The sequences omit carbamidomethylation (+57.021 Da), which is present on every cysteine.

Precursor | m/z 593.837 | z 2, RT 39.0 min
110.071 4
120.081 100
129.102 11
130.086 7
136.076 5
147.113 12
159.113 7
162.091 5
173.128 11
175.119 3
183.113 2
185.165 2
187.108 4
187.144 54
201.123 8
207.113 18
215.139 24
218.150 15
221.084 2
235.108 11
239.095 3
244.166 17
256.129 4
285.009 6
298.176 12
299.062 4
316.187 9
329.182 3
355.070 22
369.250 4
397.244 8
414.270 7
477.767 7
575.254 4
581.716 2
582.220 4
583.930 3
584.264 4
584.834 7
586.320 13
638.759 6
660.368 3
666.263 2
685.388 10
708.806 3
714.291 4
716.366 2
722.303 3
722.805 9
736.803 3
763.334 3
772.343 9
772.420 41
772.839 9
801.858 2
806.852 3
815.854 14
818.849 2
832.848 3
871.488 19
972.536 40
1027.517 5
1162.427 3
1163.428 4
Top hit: TLTVSVGDGLPK (very strong, 99%)
Modified residues: none
Calculated mass: 1185.6605 Da
Matched intensity: 51%
Source protein: Unconventional myosin-If (MYO1F, O00160)
Residues: 910-921
Taxon: Homo sapiens
Measured neutral mass: 1185.659 Da
Fragment matches:
129.102 y1-H2O+
130.086 y1-NH3+
147.113 y1+
159.113 VS-CO internal
173.128 TV-CO internal
183.113 TV-H2O internal
187.108 VS internal
187.144 a2+
201.123 TV internal
215.139 b2+
244.166 y2+
298.176 b3-H2O+
316.187 b3+
397.244 b4-H2O+
414.270 y4+
477.767 y10-H2O++
584.834 prec-H2O++
586.320 y6+
685.388 y7+
772.420 y8+
871.488 y9+
972.536 y10+

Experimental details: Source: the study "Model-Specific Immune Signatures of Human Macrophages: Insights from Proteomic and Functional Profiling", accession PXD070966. Sample species: Homo sapiens. Sample details: material: PBMC-derived macrophages; treatment: IFN-gamma; dose: 10 ng/mL; time: 48 h; medium: RPMI-1640 with 5% human serum and M-CSF. The digesting enzyme was trypsin. Instrument: Orbitrap Exploris 480, HCD.